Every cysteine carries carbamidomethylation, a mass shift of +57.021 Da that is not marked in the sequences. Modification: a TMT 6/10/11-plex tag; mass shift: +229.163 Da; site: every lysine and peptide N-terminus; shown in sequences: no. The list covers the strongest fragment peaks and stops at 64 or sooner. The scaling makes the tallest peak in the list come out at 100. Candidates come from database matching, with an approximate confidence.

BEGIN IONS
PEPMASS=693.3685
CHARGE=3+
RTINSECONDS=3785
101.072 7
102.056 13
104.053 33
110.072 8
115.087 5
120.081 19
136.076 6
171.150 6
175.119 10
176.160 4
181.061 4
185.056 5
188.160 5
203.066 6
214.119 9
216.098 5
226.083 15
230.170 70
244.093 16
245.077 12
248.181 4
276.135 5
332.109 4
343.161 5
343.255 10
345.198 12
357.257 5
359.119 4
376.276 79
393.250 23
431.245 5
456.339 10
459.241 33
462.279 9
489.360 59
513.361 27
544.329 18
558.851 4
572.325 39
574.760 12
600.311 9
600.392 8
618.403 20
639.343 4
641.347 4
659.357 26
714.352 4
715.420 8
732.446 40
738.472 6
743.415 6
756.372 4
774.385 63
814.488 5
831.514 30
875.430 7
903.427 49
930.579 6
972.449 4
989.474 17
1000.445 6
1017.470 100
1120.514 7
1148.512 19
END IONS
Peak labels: y_1 +K (376.276); y_2 +L (489.360); y_3 +E (618.403); y_4 +N (732.446); y_5 +V (831.514); y_6 +V (930.579); b_1 +D (345.198); b_2 +N (459.241); b_3 +I (572.325); b_4 +S (659.357); b_5 +D (774.385); b_6 +E (903.427); b_7 +N (1017.470); b_8 +M (1148.512); y_3-H2O (600.392); y_4-NH3 (715.420); y_5-NH3 (814.488); b_4-H2O (641.347); b_5-H2O (756.372); b_7-NH3 (1000.445); a_2 (431.245); a_3 (544.329); a_6 (875.430); a_7 (989.474); a_8 (1120.514); internal SD-H2O (185.056); internal SD (203.066); internal VN (214.119); internal EN-CO (216.098); internal EN-H2O (226.083); internal EN (244.093); internal DE (245.077); internal SDE (332.109); internal VNE (343.161); internal DEN (359.119); immonium E (102.056); immonium M (104.053); tag ion (230.170)
Sequence: DNISDENMVVNELK
Est. probability: 0.99
Formula: C82[13C]8H150N20[15N]2O31S; Theoretical neutral mass: 2077.0767 Da; Cleavages seen: 13 of 13; From protein: Acetyl-coenzyme A synthetase 2-like, mitochondrial (Acss1, Q99NB1); Position in protein: 593-606; Observed mass: 2077.084 Da; Residues whose order the peaks leave open: none

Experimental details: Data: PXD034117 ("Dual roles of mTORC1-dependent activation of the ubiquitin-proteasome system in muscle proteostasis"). The sample was prepared from Mus musculus. Sample conditions: material: skeletal muscle. Enzyme used for proteolysis: trypsin. The peptides were measured on Q Exactive HF.